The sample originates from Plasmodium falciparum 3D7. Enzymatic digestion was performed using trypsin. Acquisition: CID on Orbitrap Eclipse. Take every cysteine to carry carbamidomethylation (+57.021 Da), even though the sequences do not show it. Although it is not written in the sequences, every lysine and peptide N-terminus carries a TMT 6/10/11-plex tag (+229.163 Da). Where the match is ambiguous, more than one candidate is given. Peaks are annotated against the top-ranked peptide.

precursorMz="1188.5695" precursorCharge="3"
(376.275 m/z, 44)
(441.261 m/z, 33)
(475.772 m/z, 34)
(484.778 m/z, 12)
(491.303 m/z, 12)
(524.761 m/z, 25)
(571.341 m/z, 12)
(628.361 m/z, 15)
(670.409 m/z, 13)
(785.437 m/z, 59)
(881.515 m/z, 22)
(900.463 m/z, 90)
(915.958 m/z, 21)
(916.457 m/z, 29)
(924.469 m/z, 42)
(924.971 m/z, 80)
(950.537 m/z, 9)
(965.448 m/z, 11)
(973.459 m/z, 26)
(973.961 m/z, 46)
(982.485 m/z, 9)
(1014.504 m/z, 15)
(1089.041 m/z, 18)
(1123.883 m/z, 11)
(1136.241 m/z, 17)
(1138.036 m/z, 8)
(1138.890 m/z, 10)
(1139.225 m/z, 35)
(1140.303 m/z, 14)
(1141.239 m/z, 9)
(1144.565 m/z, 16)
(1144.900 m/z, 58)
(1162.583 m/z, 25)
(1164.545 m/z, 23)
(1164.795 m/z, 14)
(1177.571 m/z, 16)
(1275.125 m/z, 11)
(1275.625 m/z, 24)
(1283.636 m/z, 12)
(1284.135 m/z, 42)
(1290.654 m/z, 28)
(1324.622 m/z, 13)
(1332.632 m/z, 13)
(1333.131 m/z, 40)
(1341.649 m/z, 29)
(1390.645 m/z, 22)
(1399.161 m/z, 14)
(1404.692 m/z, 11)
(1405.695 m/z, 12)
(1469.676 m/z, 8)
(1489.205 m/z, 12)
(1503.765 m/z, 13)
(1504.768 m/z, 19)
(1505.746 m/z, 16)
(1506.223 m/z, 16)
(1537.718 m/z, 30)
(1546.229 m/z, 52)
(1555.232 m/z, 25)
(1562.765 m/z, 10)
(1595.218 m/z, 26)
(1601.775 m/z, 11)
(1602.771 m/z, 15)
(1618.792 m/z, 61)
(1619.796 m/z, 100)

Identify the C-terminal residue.
K = lysine.

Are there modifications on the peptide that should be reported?
Yes, report phosphorylation on S21.

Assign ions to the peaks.
mz,ion
376.28,y1 +K
491.30,y2 +D
628.36,y3 +H
881.52,y5 +PR
441.26,y5 2+
524.76,y6 2+ +S[Phospho]
973.46,y14 2+
1332.63,y20 2+
571.34,b3 +NIN
670.41,b4 +V
785.44,b5 +D
900.46,b6 +D
1014.50,b7 +N
1177.57,b8 +Y
1290.65,b9 +I
1404.69,b10 +N
1503.77,b11 +V
1618.79,b12 +D
950.54,y6-H3PO4
475.77,y6-H3PO4 2+
924.47,y14-H3PO4 2+
1283.64,y20-H3PO4 2+
1601.78,b12-NH3
924.97,y14-H3PO4 2+ iso1
973.96,y14 2+ iso1
1405.70,b10 iso1
1504.77,b11 iso1
1602.77,b12-NH3 iso1
1619.80,b12 iso1

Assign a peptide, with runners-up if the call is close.
NINVDDNYINVDNNNINVNDS[Phospho]PRHDK, 0.99

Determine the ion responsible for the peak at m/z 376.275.
m/z 376.275 is due to y1, that is, the last residue (K), charge 1+.

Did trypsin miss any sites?
The enzyme failed to cut after R23, giving a count of 1.

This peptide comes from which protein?
Uncharacterized protein (PF3D7_1121100, Q8IIF6), residues 525 to 550.